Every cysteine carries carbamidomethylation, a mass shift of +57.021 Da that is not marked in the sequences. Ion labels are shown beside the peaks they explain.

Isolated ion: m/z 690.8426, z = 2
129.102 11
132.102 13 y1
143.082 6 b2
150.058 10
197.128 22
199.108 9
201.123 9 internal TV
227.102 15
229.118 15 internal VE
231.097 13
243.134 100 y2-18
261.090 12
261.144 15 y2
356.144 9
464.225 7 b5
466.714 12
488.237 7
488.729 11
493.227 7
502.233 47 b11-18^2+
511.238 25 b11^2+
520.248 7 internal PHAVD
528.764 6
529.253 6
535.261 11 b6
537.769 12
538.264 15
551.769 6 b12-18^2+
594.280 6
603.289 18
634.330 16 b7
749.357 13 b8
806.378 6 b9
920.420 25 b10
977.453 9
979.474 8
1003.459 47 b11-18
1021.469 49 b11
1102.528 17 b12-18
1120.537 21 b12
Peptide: AASPHAVDGNTVEL [0.99]
Mods: none
Calculated mass: 1379.6681 Da
Precursor mass error: +1.8 ppm
Explained intensity: 68%
Cleavages seen: 10 of 13
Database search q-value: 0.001
Protein match: Heterogeneous nuclear ribonucleoprotein A0 (HNRNPA0, Q13151)
Position in protein: 66-79
Taxon: Homo sapiens
Precursor neutral mass: 1379.671 Da
Cleavage: one end was not made by the enzyme

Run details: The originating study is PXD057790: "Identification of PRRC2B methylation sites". The sample was obtained from Homo sapiens. Sample conditions: strain: HEK 293T; extract: chymotrypsin digest. Proteins were cut into peptides with chymotrypsin. Recorded with HCD fragmentation (instrument: Q Exactive).